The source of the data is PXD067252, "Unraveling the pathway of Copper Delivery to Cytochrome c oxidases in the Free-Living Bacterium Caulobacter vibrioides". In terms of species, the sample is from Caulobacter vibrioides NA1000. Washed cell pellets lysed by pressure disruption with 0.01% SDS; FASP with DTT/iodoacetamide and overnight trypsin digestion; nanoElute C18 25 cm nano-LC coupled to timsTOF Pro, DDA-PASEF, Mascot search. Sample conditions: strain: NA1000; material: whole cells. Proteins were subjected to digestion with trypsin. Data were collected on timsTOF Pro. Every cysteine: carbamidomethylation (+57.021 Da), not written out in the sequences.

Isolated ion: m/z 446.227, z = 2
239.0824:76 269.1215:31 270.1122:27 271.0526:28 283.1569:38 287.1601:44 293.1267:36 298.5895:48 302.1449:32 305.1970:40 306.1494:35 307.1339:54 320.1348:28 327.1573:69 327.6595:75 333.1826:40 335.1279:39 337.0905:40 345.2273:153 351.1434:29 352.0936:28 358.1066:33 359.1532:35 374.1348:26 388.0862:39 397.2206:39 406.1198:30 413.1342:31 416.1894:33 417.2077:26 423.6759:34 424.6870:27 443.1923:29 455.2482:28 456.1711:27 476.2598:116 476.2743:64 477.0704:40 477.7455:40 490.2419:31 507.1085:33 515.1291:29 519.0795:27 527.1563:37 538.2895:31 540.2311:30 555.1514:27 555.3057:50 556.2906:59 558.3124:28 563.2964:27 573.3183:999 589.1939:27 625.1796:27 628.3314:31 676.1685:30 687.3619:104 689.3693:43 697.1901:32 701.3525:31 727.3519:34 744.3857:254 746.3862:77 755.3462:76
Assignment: FGNPMGLR
Assignment confidence: 99%
Alternatives: none in contention
PTMs: none
Theoretical neutral mass: 890.4433 Da
Share of listed intensity explained: 47%
Backbone bonds with an ion: 5 of 7
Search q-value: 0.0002
Protein: NADP-dependent malic enzyme (CCNA_03663, A0A0H3CFK2)
Location: 644-651
Specificity: one end was not made by the enzyme
Residues whose order the peaks leave open: G6-R8
Peak annotations: 287.1601 -> y(5)^2; 345.2273 -> y(3); 416.1894 -> b(4); 476.2598 -> y(4); 556.2906 -> y(5)-NH3; 573.3183 -> y(5); 687.3619 -> y(6); 727.3519 -> y(7)-NH3; 744.3857 -> y(7)